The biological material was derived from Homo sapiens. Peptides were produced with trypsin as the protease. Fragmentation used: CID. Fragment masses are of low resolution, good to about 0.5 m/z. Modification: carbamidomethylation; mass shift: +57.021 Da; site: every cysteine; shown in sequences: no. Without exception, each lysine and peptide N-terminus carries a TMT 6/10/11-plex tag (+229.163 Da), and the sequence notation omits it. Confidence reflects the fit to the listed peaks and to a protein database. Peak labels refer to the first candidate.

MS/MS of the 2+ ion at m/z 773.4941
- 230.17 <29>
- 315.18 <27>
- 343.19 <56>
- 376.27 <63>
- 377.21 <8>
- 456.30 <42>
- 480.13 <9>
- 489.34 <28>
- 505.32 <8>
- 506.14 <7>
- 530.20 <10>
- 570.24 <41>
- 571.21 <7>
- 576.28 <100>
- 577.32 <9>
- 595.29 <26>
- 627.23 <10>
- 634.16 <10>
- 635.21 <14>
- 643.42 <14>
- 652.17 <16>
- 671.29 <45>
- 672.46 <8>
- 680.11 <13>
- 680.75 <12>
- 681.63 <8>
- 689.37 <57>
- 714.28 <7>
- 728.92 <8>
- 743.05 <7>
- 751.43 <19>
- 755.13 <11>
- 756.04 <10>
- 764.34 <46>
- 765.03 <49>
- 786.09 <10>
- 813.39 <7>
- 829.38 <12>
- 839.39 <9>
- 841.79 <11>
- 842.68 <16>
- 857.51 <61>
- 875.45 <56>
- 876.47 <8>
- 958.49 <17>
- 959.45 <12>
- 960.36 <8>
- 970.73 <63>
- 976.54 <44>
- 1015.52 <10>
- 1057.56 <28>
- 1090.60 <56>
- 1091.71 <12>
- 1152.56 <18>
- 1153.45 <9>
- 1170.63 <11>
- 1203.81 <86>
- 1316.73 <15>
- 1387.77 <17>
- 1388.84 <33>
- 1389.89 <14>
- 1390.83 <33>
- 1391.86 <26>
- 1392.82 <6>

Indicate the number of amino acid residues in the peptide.
9 amino acid residues.

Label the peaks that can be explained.
315.18 -> a1; 343.19 -> b1; 376.27 -> y1; 377.21 -> y1 iso1; 456.30 -> b2; 489.34 -> y2; 570.24 -> b3; 571.21 -> b3 iso1; 576.28 -> y3; 577.32 -> y3 iso1; 643.42 -> a4; 671.29 -> b4; 689.37 -> y4; 764.34 -> parent-H2O 2+; 839.39 -> b5-H2O; 857.51 -> b5; 875.45 -> y5; 876.47 -> y5 iso1; 958.49 -> y6-H2O; 959.45 -> y6-H2O iso1; 976.54 -> y6; 1057.56 -> b7; 1090.60 -> y7; 1091.71 -> y7 iso1; 1152.56 -> b8-H2O; 1153.45 -> b8-H2O iso1; 1170.63 -> b8; 1203.81 -> y8

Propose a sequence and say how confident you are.
ILNTWISLK [confident]

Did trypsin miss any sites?
No missed sites.